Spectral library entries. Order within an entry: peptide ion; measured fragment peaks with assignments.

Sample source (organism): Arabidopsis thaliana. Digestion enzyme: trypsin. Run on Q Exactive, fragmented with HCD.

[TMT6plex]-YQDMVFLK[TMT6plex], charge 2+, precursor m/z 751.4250
110.071	29
115.086	8
120.080	16 "immonium F"
136.075	22 "immonium Y"
173.149	6
175.118	6
188.159	7
226.118	8
226.714	10
230.169	100 "cleaved tag"
248.179	27
301.242	7
329.237	10
352.124	13
365.237	10 "a1"
376.274	40 "y1"
393.232	10 "b1"
465.205	5
489.358	13 "y2"
521.290	7 "b2"
530.310	14
602.364	14
615.395	5
636.316	20 "b3"
636.427	9 "y3"
637.432	10
643.396	12
714.430	11
767.350	7 "b4"
768.359	12
790.499	23
861.536	11
867.397	9
868.428	9
1014.497	7
1015.492	12
1128.593	6
1345.733	10
1346.734	18
1347.740	19
Confidence: 99%

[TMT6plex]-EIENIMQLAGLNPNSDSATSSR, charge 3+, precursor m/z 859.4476
110.073	18
120.082	28
136.078	48
159.095	10
175.121	20 "y1"
212.106	11 "int(NP)"
226.700	21
226.732	44
230.173	50 "cleaved tag"
242.153	11 "int(QL)"
248.184	42
260.111	18 "int(MQ)"
376.282	32
414.743	26
416.268	15
480.265	15
544.294	10
570.387	10
601.343	17 "b3"
608.305	30 "y6"
609.318	12 "y6 isotope"
715.394	80 "b4"
716.388	25 "b4 isotope"
717.402	13 "b4 2nd isotope"
770.476	15
787.421	11
800.487	14 "a5"
810.373	12 "y8"
828.478	100 "b5"
849.994	11
853.515	18
871.523	25
959.506	59 "b6"
1021.466	69 "y10"
1034.592	19
1072.557	13
1087.580	33 "b7"
1135.513	28 "y11"
1305.628	20 "y13"
1376.683	11 "y14"
Confidence: 99%

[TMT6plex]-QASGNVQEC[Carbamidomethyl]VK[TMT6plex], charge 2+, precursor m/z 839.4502
188.159	14
226.701	55
226.733	100
230.169	86 "cleaved tag"
248.182	23
330.232	28 "a1"
358.227	54 "b1"
376.275	38 "y1"
401.266	14 "a2"
429.265	26 "b2"
516.299	20 "b3"
635.375	32 "y3"
687.360	30 "b5"
764.410	24 "y4"
786.435	20 "b6"
830.948	39 "precursor-NH3²⁺"
831.436	20 "precursor-NH3²⁺ isotope"
892.464	18 "y5"
1249.628	18 "y9"
1274.626	13
1320.665	26 "y10"
1321.710	19
1503.742	18
1519.740	17
1520.778	29
1521.785	37
Confidence: 99%

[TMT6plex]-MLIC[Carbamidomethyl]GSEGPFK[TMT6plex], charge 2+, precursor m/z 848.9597
173.148	6
175.156	7
188.158	7
226.705	9
226.737	9
230.169	100 "cleaved tag"
248.179	8
333.214	21 "a1"
361.209	59 "b1"
376.274	30 "y1"
446.300	14 "a2"
457.294	6
474.292	64 "b2"
559.383	7 "a3"
585.351	7
587.375	34 "b3"
620.393	23 "y3"
628.393	15
654.374	22
677.414	50 "y4"
719.406	7 "a4"
747.403	14 "b4"
767.457	8
804.424	9 "b5"
806.457	13 "y5"
863.459	6 "a6"
891.464	11 "b6"
893.493	9 "y6"
950.507	21 "y7"
992.503	7 "a7"
1020.504	22 "b7"
1077.518	14 "b8"
1078.549	7
1110.541	35 "y8"
1223.625	16 "y9"
1336.704	11 "y10"
1467.761	6
1538.788	10
1539.781	26
1540.784	28
Confidence: 99%

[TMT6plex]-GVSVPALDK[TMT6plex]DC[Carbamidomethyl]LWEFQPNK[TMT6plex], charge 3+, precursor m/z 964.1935
226.705	23
226.738	18
230.169	73 "cleaved tag"
287.191	12 "b1"
358.262	18 "a2"
376.274	20 "y1"
386.259	18 "b2"
473.289	51 "b3"
490.319	8 "y2"
544.363	25 "a4"
554.350	7 "b4-H2O"
572.359	40 "b4"
587.369	100 "y3"
698.404	11 "y4-NH3"
715.429	10 "y4"
720.924	28 "b10²⁺"
740.453	7 "b6"
787.442	7
800.941	11 "b11²⁺"
843.488	12
857.484	16 "b12²⁺"
862.490	16 "y5"
869.494	11 "int(PALDK[TMT6plex]D)"
936.508	8
937.027	9
950.528	9 "b13²⁺"
958.527	8 "precursor-NH3³⁺"
962.014	17 "y11²⁺"
968.560	16 "b8"
991.533	15 "y6"
1015.040	19 "b14²⁺"
1088.584	10 "b15²⁺"
1152.607	12 "b16²⁺"
1160.111	13 "y15²⁺"
1160.611	24 "y15²⁺ isotope"
1177.623	11 "y7"
1358.705	8
1367.223	15
1369.703	7
1451.724	9
Confidence: 99%

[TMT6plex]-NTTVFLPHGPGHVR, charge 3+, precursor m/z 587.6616
110.071	85 "immonium H"
120.080	66 "immonium F"
136.075	22
166.060	14
175.118	51 "y1"
226.709	100
226.739	22
230.170	51 "cleaved tag"
235.118	24 "int(PH)"
248.179	68
300.189	13
376.277	23
380.201	27 "y7²⁺"
385.195	32
424.248	25
425.253	29
445.266	14 "b2"
495.797	19
496.285	18
509.792	39
524.251	29
528.294	13 "b3-H2O"
544.363	16
546.307	48 "b3"
549.299	16
560.321	32
565.323	26 "y5"
605.554	16
622.337	69 "y6"
645.373	77 "b4"
654.329	15
706.338	15
759.416	20 "y7"
792.442	67 "b5"
856.453	38 "y8"
1358.704	15
Confidence: 99%